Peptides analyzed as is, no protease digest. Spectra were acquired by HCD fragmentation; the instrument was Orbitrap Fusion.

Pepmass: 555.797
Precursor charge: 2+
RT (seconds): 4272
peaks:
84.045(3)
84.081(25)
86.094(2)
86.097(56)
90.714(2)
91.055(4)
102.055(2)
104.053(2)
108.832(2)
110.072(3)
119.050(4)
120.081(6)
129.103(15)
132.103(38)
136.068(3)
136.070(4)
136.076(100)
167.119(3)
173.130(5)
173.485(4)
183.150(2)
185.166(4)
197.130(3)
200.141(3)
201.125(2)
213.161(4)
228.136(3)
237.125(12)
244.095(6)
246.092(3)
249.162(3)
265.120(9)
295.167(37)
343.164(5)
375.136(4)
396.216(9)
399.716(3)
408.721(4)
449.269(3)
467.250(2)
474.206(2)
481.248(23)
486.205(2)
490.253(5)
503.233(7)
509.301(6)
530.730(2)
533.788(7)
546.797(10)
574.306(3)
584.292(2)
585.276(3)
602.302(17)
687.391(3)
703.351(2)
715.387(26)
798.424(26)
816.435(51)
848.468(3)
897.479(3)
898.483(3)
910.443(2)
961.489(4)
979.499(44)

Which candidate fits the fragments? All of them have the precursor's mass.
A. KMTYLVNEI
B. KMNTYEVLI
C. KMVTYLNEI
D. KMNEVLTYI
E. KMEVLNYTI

KMNEVLTYI, candidate D.

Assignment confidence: 99%
Fragment annotation: y(1) (132.103), y(2) (295.167), y(3) (396.216), y(4) (509.301), b(4) (503.233), b(5) (602.302), b(6) (715.387), b(7) (816.435), b(7)++ (408.721), b(8) (979.499), b(8)++ (490.253), b(4)-NH3 (486.205), b(5)-H2O (584.292), b(5)-NH3 (585.276), b(7)-H2O (798.424), b(7)-H2O++ (399.716), b(8)-H2O (961.489), b(8)-H2O++ (481.248), a(5) (574.306), a(6) (687.391), p-H2O++ (546.797), internal-VL-CO (185.166), internal-VL (213.161), internal-TY-CO (237.125), internal-NE (244.095), internal-MN (246.092), internal-TY (265.120), internal-NEV (343.164), internal-MNE (375.136), internal-MNEV (474.206), imm. E-H2O (84.045), imm. K-NH3 (84.081), imm. L/I (86.097), imm. E (102.055), imm. M (104.053), imm. Y (136.076)